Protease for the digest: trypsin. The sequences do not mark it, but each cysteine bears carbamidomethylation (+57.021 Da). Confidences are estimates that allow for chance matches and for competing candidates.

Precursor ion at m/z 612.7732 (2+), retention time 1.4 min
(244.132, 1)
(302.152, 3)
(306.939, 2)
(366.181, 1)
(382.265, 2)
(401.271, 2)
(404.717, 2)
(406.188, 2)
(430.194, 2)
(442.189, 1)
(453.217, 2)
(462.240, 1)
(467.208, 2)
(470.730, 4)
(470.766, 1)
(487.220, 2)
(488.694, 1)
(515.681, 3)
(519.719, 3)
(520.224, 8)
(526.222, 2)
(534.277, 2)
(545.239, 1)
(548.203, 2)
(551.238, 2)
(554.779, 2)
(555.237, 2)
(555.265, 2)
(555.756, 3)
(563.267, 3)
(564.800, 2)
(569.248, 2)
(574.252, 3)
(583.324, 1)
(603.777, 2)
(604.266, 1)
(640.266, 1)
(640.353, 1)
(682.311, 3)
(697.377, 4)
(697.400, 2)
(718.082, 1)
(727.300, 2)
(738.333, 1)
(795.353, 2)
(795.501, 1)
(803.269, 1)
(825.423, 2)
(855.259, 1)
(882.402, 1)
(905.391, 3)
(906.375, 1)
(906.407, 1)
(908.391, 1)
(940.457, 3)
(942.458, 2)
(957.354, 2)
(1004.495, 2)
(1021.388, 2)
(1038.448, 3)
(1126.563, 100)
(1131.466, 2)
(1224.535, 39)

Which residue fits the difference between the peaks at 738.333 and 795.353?
A difference of 57.020 is observed; it matches glycine (G), residue mass 57.021.

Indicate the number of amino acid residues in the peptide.
Residues: 12.

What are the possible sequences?
SVDQGGGGS[Phospho]PRK
Conf.: 99%

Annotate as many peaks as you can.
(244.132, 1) none
(302.152, 3) none
(306.939, 2) none
(366.181, 1) none
(382.265, 2) none
(401.271, 2) none
(404.717, 2) none
(406.188, 2) none
(430.194, 2) b4
(442.189, 1) none
(453.217, 2) none
(462.240, 1) none
(467.208, 2) none
(470.730, 4) y10-H3PO4^2+
(470.766, 1) none
(487.220, 2) b5
(488.694, 1) none
(515.681, 3) none
(519.719, 3) y10^2+
(520.224, 8) none
(526.222, 2) b6-H2O
(534.277, 2) none
(545.239, 1) none
(548.203, 2) none
(551.238, 2) none
(554.779, 2) none
(555.237, 2) none
(555.265, 2) none
(555.756, 3) none
(563.267, 3) none
(564.800, 2) none
(569.248, 2) y11^2+
(574.252, 3) none
(583.324, 1) y6-H3PO4
(603.777, 2) prec-H2O^2+
(604.266, 1) prec-NH3^2+
(640.266, 1) b8-H2O
(640.353, 1) y7-H3PO4
(682.311, 3) none
(697.377, 4) y8-H3PO4
(697.400, 2) none
(718.082, 1) none
(727.300, 2) b9-H3PO4
(738.333, 1) y7
(795.353, 2) y8
(795.501, 1) none
(803.269, 1) none
(825.423, 2) y9-H3PO4
(855.259, 1) none
(882.402, 1) none
(905.391, 3) y9-H2O
(906.375, 1) y9-NH3
(906.407, 1) none
(908.391, 1) none
(940.457, 3) y10-H3PO4
(942.458, 2) none
(957.354, 2) none
(1004.495, 2) none
(1021.388, 2) none
(1038.448, 3) y10
(1126.563, 100) none
(1131.466, 2) none
(1224.535, 39) prec

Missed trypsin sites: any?
Yes, 1; the enzyme did not cut after R11.

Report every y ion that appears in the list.
y7, y8, y10 and y11.